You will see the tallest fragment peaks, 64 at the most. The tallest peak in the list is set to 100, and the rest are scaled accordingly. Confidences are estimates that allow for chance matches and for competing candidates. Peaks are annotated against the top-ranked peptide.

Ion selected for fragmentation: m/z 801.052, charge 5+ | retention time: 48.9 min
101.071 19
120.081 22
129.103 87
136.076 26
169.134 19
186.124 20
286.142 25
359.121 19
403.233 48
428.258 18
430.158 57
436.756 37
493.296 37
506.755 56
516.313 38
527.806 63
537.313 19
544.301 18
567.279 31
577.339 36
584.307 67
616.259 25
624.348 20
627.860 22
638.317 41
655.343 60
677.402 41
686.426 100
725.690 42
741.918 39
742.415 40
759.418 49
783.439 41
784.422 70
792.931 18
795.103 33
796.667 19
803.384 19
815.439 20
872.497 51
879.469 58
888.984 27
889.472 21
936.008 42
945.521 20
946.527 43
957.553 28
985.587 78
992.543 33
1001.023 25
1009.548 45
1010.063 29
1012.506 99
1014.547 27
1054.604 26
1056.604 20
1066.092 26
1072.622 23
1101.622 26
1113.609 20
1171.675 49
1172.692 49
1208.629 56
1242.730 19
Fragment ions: 1012.506: y8, 506.755: y8++, 1208.629: y10 +PV, 888.984: y16++, 945.521: y17++ +L, 1009.548: y18++ +Q, 1066.092: y19++ +I, 627.860: b11++, 677.402: b12++ +V, 741.918: b13++ +E, 815.439: b14++ +M[Oxidation], 879.469: b15++ +Q, 936.008: b16++ +L, 624.348: b16+++, 992.543: b17++ +I, 742.415: b19+++ +QL, 129.103: y1-H2O, 1001.023: y18-NH3++, 1113.609: y20-H2O++, 169.134: b3-H2O++, 101.071: imm. Q, 120.081: imm. F, 136.076: imm. Y
Peptide call: IKLAKPQFAEQVEM[Oxidation]QLIQLAQAGKLPVPLTDEYFK
Confidence: 90%
PTMs: oxidation on M14; Elemental formula: C185H298N44O52S; Theoretical neutral mass: 4000.1747 Da; Explained intensity: 36%; Species: Methanococcus maripaludis

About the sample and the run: Species listed for the study: Nitratidesulfovibrio vulgaris str. Hildenborough and Methanococcus maripaludis S2. Recorded for this sample: treatment: monoculture; material: whole cells; medium: CCMA medium, anaerobic, 37 °C; time: stationary phase. The protease here was trypsin. The spectra come from Orbitrap Exploris 480, and fragmentation was by HCD.